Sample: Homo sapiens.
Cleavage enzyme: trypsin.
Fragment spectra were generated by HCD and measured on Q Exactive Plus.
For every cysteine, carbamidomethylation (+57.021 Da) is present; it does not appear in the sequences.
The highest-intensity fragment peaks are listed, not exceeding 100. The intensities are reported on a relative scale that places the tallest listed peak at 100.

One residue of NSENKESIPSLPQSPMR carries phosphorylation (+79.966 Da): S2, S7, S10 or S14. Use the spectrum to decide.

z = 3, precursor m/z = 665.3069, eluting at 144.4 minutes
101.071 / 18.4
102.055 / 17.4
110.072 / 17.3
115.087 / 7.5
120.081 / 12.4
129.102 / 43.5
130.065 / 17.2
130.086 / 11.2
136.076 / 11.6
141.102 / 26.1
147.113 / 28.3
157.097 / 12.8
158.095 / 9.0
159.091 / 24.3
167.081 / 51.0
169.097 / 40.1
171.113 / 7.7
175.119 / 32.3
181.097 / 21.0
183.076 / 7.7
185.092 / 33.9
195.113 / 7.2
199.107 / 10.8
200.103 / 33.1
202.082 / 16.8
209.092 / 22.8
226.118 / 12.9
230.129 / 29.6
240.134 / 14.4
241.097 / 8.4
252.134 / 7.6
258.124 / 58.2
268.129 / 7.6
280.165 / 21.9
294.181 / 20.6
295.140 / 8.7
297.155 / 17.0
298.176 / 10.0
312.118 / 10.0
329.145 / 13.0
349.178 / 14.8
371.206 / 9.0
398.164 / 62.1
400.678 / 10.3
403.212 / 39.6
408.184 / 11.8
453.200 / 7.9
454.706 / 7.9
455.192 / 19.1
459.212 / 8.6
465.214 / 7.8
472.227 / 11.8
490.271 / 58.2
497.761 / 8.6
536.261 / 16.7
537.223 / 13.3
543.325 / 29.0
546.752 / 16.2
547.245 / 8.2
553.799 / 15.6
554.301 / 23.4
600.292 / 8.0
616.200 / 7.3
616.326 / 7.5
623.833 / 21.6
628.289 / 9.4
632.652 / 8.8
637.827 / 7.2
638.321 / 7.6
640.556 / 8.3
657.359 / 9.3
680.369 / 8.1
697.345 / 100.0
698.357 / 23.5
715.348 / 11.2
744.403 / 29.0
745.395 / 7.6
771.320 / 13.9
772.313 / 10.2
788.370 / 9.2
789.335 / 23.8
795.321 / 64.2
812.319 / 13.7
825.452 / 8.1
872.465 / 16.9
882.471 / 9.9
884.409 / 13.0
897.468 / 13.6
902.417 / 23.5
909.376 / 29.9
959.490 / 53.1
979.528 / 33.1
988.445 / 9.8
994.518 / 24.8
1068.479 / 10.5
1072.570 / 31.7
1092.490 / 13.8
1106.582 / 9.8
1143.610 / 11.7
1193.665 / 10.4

The site turns out to be S14: NSENKESIPSLPQS[Phospho]PMR. It is S14, and not S10, that fits y6++ at 398.164, y7++ at 454.706 and y6 at 795.321. The site that agrees with y6++ at 398.164, b7 at 789.335 and y6 at 795.321 is S14 and not S7. y6++ at 398.164, b7 at 789.335 and y6 at 795.321 can be matched with the modification on S14, but not with it on S2.

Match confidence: confident
Fragment annotation:
| m/z | ion |
|---|---|
| 697.345 | y6-H3PO4 |
| 795.321 | y6 |
| 398.164 | y6++ |
| 403.212 | y3 |
| 175.119 | y1 |
| 994.518 | y9-H3PO4 |
| 789.335 | b7 |
| 902.417 | b8 |
| 554.301 | y10-H3PO4++ |
| 280.165 | int(SIP-H2O) |
| 101.071 | Q immonium |
| 102.055 | E immonium |
| 202.082 | b2 |
| 546.752 | y9++ |
| 349.178 | y6-H3PO4++ |
| 771.320 | b7-H2O |
| 1092.490 | y9 |
| 897.468 | y8-H3PO4 |
| 884.409 | b8-H2O |
| 772.313 | b7-NH3 |
| 298.176 | int(SIP) |
| 632.652 | precursor-H3PO4+++ |
| 497.761 | y9-H3PO4++ |
| 454.706 | y7++ |